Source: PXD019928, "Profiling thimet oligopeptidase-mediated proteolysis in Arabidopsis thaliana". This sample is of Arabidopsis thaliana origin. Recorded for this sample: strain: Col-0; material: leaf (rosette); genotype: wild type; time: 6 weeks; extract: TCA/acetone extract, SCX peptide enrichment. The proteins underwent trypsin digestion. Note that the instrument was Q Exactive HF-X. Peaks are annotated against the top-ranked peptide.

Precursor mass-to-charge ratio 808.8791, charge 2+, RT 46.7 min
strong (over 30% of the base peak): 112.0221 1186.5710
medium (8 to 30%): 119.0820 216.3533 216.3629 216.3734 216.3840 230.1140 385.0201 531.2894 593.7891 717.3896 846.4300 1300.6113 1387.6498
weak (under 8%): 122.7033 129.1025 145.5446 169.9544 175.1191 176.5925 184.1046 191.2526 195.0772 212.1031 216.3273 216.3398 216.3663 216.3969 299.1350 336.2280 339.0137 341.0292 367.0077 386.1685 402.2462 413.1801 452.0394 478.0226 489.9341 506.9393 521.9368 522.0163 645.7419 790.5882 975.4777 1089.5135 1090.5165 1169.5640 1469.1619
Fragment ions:
y1 +R	175.1191
y3 +LN	402.2462
y4 +E	531.2894
y6 +SV	717.3896
y7 +Q(deam)	846.4300
y8 +E	975.4777
y9 +N	1089.5135
y10 +P	1186.5710
y10^2+	593.7891
y11 +N	1300.6113
y12 +S	1387.6498
b2 +TQ	230.1140
b2-H2O	212.1031
b3-H2O	299.1350
b4-H2O	413.1801
y9 M+1	1090.5165
Peptide: TQSNPNEQ(deam)SVELNR, 99%
Calculated monoisotopic mass: 1615.7438 Da
Error: -0.1 ppm
Cleavages seen: 10 of 13
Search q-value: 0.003
Species: Arabidopsis thaliana
Observed mass: 1615.744 Da